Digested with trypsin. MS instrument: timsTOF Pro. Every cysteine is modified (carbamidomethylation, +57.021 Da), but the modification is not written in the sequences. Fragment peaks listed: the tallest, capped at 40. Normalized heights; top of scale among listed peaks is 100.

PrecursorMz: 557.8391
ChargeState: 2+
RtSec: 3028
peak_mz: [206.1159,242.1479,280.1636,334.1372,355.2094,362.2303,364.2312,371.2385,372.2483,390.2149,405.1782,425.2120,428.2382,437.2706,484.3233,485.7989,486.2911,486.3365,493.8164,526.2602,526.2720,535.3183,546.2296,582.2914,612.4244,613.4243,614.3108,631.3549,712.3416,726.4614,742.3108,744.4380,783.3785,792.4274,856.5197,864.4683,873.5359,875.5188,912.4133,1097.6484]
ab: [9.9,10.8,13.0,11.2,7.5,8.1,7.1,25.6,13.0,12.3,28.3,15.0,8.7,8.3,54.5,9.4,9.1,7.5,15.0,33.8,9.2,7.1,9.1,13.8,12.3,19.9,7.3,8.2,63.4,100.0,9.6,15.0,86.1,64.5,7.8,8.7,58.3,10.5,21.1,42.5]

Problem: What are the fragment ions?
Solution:
y3 371.2385
y4 484.3233
y5 612.4244
y6 726.4614
y7 873.5359
y7(2+) 437.2706
y8(2+) 493.8164
b3 242.1479
b6 631.3549
b7 744.4380
y7-NH3 856.5197
FNK internal 390.2149

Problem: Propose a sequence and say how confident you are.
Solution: GALFNKLPVR
Certainty: 0.99

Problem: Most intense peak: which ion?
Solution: The ion y6 gives the peak at m/z 726.4614; it corresponds to the last 6 residues (NKLPVR), charge 1+.